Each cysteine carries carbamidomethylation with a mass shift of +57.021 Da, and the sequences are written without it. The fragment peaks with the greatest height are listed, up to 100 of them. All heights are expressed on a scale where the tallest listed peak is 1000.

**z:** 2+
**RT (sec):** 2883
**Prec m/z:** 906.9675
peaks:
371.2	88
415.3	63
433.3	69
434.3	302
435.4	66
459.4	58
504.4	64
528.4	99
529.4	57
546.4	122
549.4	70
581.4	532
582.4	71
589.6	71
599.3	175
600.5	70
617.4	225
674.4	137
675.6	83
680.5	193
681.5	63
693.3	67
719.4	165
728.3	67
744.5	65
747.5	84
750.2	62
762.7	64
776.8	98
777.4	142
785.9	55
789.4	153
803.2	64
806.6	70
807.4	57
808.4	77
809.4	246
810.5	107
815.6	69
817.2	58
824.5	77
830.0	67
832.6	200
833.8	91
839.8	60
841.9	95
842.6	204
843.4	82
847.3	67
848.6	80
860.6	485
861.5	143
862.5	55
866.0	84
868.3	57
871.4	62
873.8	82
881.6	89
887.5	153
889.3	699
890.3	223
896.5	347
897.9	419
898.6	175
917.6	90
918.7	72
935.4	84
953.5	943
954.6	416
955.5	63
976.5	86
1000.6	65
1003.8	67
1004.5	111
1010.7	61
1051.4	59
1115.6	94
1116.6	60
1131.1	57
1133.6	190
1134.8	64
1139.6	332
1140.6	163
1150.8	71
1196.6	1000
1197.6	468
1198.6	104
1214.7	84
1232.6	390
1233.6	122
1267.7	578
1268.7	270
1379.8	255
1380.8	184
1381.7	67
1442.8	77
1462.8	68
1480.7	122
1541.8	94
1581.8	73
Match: LFTAIAGWGSEVFTTGR
How sure: almost certain
Elemental formula: C84H125N21O24; Precursor mass error: -0.1 ppm; Explained intensity: 64%; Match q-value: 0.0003; Observed mass: 1811.920 Da; Order not shown by the fragments: L1-A4, G16-R17
Explained peaks:
- 434.3: y4
- 581.4: y5
- 680.5: y6
- 809.4: y7
- 896.5: y8
- 953.5: y9
- 1139.6: y10
- 1196.6: y11
- 1267.7: y12
- 1380.8: y13
- 433.3: b4
- 546.4: b5
- 617.4: b6
- 674.4: b7
- 860.6: b8
- 917.6: b9
- 1004.5: b10
- 1133.6: b11
- 1232.6: b12
- 1379.8: b13
- 1480.7: b14
- 1581.8: b15
- 415.3: b4-H2O
- 528.4: b5-H2O
- 842.6: b8-H2O
- 1115.6: b11-H2O
- 1214.7: b12-H2O
- 1462.8: b14-H2O
- 897.9: precursor-H2O(2+)
- 435.4: y4 iso1
- 582.4: y5 iso1
- 681.5: y6 iso1
- 810.5: y7 iso1
- 843.4: b8-H2O iso1
- 861.5: b8 iso1
- 954.6: y9 iso1
- 1116.6: b11-H2O iso1
- 1140.6: y10 iso1
- 1197.6: y11 iso1
- 1233.6: b12 iso1
- 1268.7: y12 iso1
- 1381.7: y13 iso1

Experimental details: Organism: Equus caballus. Protein cleavage by trypsin. These spectra were measured on Orbitrap Fusion. Fragments were measured at unit resolution, so match them within 0.5 m/z.